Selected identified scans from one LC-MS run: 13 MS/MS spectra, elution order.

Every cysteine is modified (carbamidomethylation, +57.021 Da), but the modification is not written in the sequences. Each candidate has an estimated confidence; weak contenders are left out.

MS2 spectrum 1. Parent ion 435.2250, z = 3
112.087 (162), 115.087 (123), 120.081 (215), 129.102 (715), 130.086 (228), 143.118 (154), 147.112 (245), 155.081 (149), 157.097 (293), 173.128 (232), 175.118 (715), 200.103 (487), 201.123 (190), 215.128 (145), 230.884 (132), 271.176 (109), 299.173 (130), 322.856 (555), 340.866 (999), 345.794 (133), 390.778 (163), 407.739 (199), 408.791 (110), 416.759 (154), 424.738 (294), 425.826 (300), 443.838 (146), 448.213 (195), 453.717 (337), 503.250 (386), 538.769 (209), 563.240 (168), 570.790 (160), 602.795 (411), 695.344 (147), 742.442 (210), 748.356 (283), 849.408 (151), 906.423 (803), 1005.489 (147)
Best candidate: VGAAVGTGKDTGDR
How sure: firm, 99%
Lower-ranked matches: none
Mass error: +0.3 ppm | Stretches of unproven order: G8-K9, T11-D13
Peak labels: 112.087 (imm R-NH3) | 129.102 (a2) | 157.097 (b2) | 175.118 (y1) | 200.103 (internal GAA) | 271.176 (a4) | 299.173 (b4) | 448.213 (y4) | 453.717 (y9 2+) | 503.250 (y10 2+) | 538.769 (y11 2+) | 563.240 (y5) | 602.795 (y13 2+) | 748.356 (y7) | 849.408 (y8) | 906.423 (y9) | 1005.489 (y10)

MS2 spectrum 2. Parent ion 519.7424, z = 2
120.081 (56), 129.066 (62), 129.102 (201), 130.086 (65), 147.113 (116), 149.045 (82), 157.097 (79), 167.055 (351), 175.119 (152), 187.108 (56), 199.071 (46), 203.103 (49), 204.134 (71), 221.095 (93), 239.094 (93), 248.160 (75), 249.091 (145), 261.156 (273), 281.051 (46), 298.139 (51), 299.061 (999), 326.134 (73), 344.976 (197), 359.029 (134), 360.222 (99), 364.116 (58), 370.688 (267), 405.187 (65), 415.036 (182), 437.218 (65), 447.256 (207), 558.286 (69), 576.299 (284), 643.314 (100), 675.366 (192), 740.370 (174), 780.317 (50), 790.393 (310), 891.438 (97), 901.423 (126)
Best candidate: M[Oxidation]TDVESVGGK
How sure: firm, 99%
Lower-ranked matches: none
Mass error: +0.3 ppm | Stretches of unproven order: none
Peak labels: 129.102 (y1-H2O) | 130.086 (y1-NH3) | 147.113 (y1) | 187.108 (y2-NH3) | 204.134 (y2) | 221.095 (a2) | 249.091 (b2) | 261.156 (y3) | 360.222 (y4) | 364.116 (b3) | 437.218 (y9-H2O 2+) | 447.256 (y5) | 558.286 (y6-H2O) | 576.299 (y6) | 675.366 (y7) | 790.393 (y8) | 891.438 (y9)

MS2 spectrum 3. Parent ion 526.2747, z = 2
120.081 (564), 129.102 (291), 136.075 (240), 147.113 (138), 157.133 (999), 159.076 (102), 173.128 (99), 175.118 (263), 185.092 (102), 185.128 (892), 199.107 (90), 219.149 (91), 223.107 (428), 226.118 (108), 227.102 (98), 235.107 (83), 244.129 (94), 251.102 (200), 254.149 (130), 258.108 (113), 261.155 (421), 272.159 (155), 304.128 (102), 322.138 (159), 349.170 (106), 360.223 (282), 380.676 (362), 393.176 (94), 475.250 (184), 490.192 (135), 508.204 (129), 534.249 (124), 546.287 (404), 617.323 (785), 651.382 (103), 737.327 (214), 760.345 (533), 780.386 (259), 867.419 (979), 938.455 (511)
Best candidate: IASYAADVNK
How sure: firm, 99%
Lower-ranked matches: none
Mass error: +0.3 ppm | Stretches of unproven order: none
Peak labels: 129.102 (y1-H2O) | 136.075 (imm Y) | 147.113 (y1) | 157.133 (a2) | 159.076 (internal AS) | 185.128 (b2) | 223.107 (internal SY-CO) | 235.107 (internal YA) | 244.129 (y2-NH3) | 251.102 (internal SY) | 254.149 (b3-H2O) | 258.108 (internal AAD) | 261.155 (y2) | 272.159 (b3) | 304.128 (internal ASY-H2O) | 322.138 (internal ASY) | 360.223 (y3) | 393.176 (internal ASYA) | 475.250 (y4) | 546.287 (y5) | 617.323 (y6) | 780.386 (y7) | 867.419 (y8) | 938.455 (y9)

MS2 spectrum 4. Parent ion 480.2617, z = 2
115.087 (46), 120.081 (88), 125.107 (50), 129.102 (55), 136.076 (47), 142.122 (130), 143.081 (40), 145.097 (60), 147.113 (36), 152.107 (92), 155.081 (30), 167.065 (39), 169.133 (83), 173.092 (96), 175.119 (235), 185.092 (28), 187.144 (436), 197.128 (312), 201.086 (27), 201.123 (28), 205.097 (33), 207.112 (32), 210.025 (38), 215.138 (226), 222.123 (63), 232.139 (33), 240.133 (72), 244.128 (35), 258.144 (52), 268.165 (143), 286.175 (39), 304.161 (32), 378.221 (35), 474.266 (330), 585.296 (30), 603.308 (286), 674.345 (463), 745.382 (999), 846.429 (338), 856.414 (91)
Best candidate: LTAAEGLER
How sure: firm, 99%
Lower-ranked matches: none
Mass error: +0.5 ppm | Stretches of unproven order: G6-L7
Peak labels: 115.087 (internal AA-CO) | 143.081 (internal AA) | 145.097 (internal TA-CO) | 155.081 (internal TA-H2O) | 173.092 (internal TA) | 175.119 (y1) | 187.144 (a2) | 197.128 (b2-H2O) | 201.086 (internal AE) | 215.138 (b2) | 244.128 (internal TAA) | 268.165 (b3-H2O) | 286.175 (b3) | 304.161 (y2) | 474.266 (y4) | 585.296 (y5-H2O) | 603.308 (y5) | 674.345 (y6) | 745.382 (y7) | 846.429 (y8)

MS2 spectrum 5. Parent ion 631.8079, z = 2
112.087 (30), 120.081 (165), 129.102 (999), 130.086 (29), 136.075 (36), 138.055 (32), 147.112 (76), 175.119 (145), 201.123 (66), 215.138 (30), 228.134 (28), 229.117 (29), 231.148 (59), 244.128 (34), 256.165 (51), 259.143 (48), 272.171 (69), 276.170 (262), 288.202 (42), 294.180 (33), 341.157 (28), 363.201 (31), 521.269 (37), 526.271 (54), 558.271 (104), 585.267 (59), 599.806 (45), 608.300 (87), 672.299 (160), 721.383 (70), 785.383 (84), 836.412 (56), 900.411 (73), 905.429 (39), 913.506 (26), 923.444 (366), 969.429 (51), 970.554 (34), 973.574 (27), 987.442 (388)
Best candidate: FKSDISGSM[Oxidation]FK
How sure: firm, 99%
Lower-ranked matches: none
Mass error: -0.0 ppm | Stretches of unproven order: G7-M9
Peak labels: 120.081 (imm F) | 129.102 (y1-H2O) | 130.086 (y1-NH3) | 147.112 (y1) | 259.143 (b2-NH3) | 276.170 (b2) | 294.180 (y2) | 363.201 (b3) | 521.269 (y5-CH4SO) | 526.271 (y10-CH4SO 2+) | 558.271 (y10 2+) | 585.267 (y5) | 599.806 (parent-CH4SO 2+) | 608.300 (y6-CH4SO) | 672.299 (y6) | 721.383 (y7-CH4SO) | 785.383 (y7) | 836.412 (y8-CH4SO) | 900.411 (y8) | 905.429 (b9-CH4SO) | 923.444 (y9-CH4SO) | 969.429 (b9) | 987.442 (y9)

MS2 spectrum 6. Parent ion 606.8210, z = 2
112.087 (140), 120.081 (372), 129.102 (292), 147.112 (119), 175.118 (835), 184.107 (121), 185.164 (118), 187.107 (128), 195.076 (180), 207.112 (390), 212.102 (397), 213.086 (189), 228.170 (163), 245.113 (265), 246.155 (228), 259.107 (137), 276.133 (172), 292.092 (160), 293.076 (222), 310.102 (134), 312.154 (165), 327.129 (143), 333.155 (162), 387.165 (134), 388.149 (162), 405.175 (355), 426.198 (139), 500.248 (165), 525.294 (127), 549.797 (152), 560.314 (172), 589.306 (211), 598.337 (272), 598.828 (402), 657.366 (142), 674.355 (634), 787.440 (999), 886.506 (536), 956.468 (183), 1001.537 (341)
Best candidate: NPDVLNNSIAR
How sure: firm, 99%
Lower-ranked matches: none
Mass error: +1.3 ppm | Stretches of unproven order: N7-I9
Peak labels: 112.087 (imm R-NH3) | 175.118 (y1) | 184.107 (a2) | 195.076 (b2-NH3) | 212.102 (b2) | 213.086 (internal PD) | 246.155 (y2) | 310.102 (b3-NH3) | 312.154 (internal PDV) | 327.129 (b3) | 426.198 (b4) | 549.797 (y10 2+) | 560.314 (y5) | 674.355 (y6) | 787.440 (y7) | 886.506 (y8) | 1001.537 (y9)

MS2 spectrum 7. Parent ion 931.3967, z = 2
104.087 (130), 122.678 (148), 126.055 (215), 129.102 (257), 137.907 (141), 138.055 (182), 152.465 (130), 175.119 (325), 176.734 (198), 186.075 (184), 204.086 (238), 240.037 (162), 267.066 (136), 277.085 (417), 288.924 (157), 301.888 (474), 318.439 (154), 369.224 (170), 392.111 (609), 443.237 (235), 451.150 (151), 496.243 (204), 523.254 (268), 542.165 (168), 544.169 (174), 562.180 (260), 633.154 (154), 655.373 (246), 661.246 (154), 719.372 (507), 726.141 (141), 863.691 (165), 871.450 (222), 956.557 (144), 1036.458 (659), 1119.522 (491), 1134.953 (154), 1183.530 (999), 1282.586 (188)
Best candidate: M[Oxidation]EDSTVFSDDPVSM[Oxidation]AAK
How sure: good, 90%
Lower-ranked matches: none
Mass error: +1.7 ppm | Stretches of unproven order: M1-E2, S4-T5, S8-D10, P11-V12, S13-K17
Peak labels: 129.102 (y1-H2O) | 277.085 (b2) | 392.111 (b3) | 523.254 (y5) | 562.180 (b5-H2O) | 655.373 (y7-CH4SO) | 661.246 (b6-H2O) | 719.372 (y7) | 1036.458 (y10) | 1119.522 (y11-CH4SO) | 1183.530 (y11) | 1282.586 (y12)

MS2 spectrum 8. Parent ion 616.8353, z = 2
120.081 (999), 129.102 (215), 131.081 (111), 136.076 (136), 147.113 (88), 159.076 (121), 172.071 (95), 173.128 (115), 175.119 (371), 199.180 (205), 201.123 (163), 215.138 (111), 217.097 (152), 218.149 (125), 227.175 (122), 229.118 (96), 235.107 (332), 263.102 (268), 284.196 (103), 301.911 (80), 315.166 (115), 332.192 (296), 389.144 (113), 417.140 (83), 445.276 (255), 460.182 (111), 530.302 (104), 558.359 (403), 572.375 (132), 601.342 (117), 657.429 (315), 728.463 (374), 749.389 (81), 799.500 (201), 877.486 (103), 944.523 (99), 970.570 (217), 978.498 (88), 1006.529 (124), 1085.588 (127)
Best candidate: FDGNAAVLLNAK
How sure: firm, 99%
Lower-ranked matches: none
Mass error: -0.0 ppm | Stretches of unproven order: G3-N4
Peak labels: 120.081 (imm F) | 129.102 (y1-H2O) | 147.113 (y1) | 172.071 (internal GN) | 199.180 (internal LL-CO) | 201.123 (y2-NH3) | 218.149 (y2) | 227.175 (internal LL) | 235.107 (a2) | 263.102 (b2) | 284.196 (internal AVL) | 315.166 (y3-NH3) | 332.192 (y3) | 417.140 (b4-NH3) | 445.276 (y4) | 558.359 (y5) | 657.429 (y6) | 728.463 (y7) | 799.500 (y8) | 970.570 (y10) | 1085.588 (y11)

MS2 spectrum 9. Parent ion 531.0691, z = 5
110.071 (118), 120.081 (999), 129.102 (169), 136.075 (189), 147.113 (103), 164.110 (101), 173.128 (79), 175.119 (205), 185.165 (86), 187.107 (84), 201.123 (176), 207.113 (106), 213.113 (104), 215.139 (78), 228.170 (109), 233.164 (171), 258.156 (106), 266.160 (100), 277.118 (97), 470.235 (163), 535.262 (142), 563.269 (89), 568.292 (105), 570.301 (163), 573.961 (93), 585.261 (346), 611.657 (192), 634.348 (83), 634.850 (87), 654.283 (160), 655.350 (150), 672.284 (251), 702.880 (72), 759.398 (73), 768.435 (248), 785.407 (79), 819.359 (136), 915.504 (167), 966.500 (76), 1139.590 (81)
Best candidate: RTPDDSFLEWHKPASVLHNM[Oxidation]VR
How sure: firm, 99%
Lower-ranked matches: none
Mass error: +0.6 ppm | Stretches of unproven order: R1-T2, P3-D4, S6-F7, E9-W10, P13-V16, L17-H18, N19-V21
Peak labels: 110.071 (imm H) | 120.081 (imm F) | 175.119 (y1) | 187.107 (internal SV) | 258.156 (b2) | 266.160 (internal HK) | 470.235 (b4) | 535.262 (y4) | 570.301 (y10 2+) | 573.961 (y14 3+) | 585.261 (b5) | 611.657 (y15 3+) | 634.348 (y11 2+) | 634.850 (y11 2+ iso1) | 654.283 (b6-H2O) | 702.880 (y12 2+) | 785.407 (y6) | 819.359 (b7) | 1139.590 (y10)

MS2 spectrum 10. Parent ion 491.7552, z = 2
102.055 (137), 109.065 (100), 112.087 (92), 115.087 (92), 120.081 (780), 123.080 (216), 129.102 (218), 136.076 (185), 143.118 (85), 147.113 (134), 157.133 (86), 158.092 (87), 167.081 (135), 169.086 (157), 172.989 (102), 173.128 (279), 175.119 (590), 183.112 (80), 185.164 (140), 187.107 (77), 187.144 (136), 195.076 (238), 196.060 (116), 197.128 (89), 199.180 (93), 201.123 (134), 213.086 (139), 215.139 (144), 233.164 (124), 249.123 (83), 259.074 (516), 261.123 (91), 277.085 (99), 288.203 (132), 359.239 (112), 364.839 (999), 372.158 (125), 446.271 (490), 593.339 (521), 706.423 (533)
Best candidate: EM[Oxidation]LFSALR
How sure: firm, 99%
Lower-ranked matches: none
Mass error: +0.5 ppm | Stretches of unproven order: E1-M2
Peak labels: 102.055 (a1) | 112.087 (imm R-NH3) | 120.081 (imm F) | 158.092 (y1-NH3) | 175.119 (y1) | 213.086 (b2-CH4SO) | 259.074 (b2-H2O) | 277.085 (b2) | 288.203 (y2) | 359.239 (y3) | 372.158 (b3-H2O) | 446.271 (y4) | 593.339 (y5) | 706.423 (y6)

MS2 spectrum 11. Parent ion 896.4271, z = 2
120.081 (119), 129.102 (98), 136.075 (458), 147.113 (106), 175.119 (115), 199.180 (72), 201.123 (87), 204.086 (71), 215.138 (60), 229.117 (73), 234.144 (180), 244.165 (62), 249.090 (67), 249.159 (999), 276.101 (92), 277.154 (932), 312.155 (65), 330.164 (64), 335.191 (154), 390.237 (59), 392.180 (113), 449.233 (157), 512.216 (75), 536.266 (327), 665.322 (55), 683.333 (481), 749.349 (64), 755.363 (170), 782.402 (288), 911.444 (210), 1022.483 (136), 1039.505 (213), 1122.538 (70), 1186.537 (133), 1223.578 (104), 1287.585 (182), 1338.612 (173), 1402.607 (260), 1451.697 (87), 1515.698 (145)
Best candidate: LYLDTM[Oxidation]QEVFSNTSK
How sure: firm, 99%
Lower-ranked matches: none
Mass error: -0.0 ppm | Stretches of unproven order: L1-Y2
Peak labels: 120.081 (imm F) | 129.102 (y1-H2O) | 136.075 (imm Y) | 147.113 (y1) | 201.123 (internal LD-CO) | 229.117 (internal LD) | 234.144 (y2) | 249.090 (internal TM[Oxidation]) | 249.159 (a2) | 276.101 (internal M[Oxidation]Q) | 277.154 (b2) | 312.155 (internal LDT-H2O) | 330.164 (internal LDT) | 335.191 (y3) | 390.237 (b3) | 392.180 (internal YLD) | 449.233 (y4) | 536.266 (y5) | 665.322 (y6-H2O) | 683.333 (y6) | 749.349 (y13-H2O 2+) | 782.402 (y7) | 911.444 (y8) | 1022.483 (y9-NH3) | 1039.505 (y9) | 1122.538 (y10-CH4SO) | 1186.537 (y10) | 1287.585 (y11) | 1338.612 (y12-CH4SO) | 1402.607 (y12) | 1451.697 (y13-CH4SO) | 1515.698 (y13)

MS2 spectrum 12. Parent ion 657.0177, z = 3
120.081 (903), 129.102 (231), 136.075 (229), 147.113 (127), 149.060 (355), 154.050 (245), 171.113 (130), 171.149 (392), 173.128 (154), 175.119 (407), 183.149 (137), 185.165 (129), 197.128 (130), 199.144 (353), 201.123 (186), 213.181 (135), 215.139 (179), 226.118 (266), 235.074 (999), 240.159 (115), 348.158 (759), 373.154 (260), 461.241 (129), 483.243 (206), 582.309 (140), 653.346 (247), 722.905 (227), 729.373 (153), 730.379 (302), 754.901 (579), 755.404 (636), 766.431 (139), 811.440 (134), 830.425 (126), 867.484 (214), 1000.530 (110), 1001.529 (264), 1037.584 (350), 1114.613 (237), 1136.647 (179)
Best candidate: SM[Oxidation]ILPQM[Oxidation]VGLTIAVHNGR
How sure: firm, 99%
Lower-ranked matches: none
Mass error: +1.4 ppm | Stretches of unproven order: S1-M2, P5-M7, G9-L10, H15-G17
Peak labels: 171.113 (internal GL) | 175.119 (y1) | 197.128 (internal LT-H2O) | 215.139 (internal LT) | 226.118 (internal PQ) | 235.074 (b2) | 348.158 (b3) | 373.154 (internal PQM[Oxidation]) | 461.241 (b4) | 483.243 (y4) | 582.309 (y5) | 653.346 (y6) | 722.905 (y14-CH4SO 2+) | 754.901 (y14 2+) | 755.404 (y14 2+ iso1) | 766.431 (y7) | 811.440 (y15 2+) | 867.484 (y8) | 1037.584 (y10) | 1136.647 (y11)

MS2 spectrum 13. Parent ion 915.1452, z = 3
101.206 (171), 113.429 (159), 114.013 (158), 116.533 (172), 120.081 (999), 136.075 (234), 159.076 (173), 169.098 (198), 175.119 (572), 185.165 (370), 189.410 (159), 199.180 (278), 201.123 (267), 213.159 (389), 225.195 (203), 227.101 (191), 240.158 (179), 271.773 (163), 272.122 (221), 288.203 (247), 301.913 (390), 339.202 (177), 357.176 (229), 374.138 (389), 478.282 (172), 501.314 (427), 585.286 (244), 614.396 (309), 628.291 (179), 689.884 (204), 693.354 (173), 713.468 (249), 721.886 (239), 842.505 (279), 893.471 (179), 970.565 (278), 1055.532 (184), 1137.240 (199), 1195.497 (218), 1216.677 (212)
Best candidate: VILFDEPTSALDPEM[Oxidation]VQEVLNVIR
How sure: good, 90%
Lower-ranked matches: none
Mass error: -0.4 ppm | Stretches of unproven order: V1-I2, L3-D12, P13-E14, M15-V16, N21-V22
Peak labels: 120.081 (imm F) | 159.076 (internal SA) | 175.119 (y1) | 185.165 (a2) | 213.159 (b2) | 227.101 (internal EP) | 288.203 (y2) | 357.176 (internal VQE) | 374.138 (internal PEM[Oxidation]) | 501.314 (y4) | 585.286 (internal PTSALD) | 614.396 (y5) | 689.884 (y12-CH4SO 2+) | 713.468 (y6) | 721.886 (y12 2+) | 842.505 (y7) | 970.565 (y8) | 1055.532 (b10-H2O) | 1216.677 (y10)

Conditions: Proteins were subjected to digestion with trypsin. Measurements were performed with Q Exactive HF as the instrument.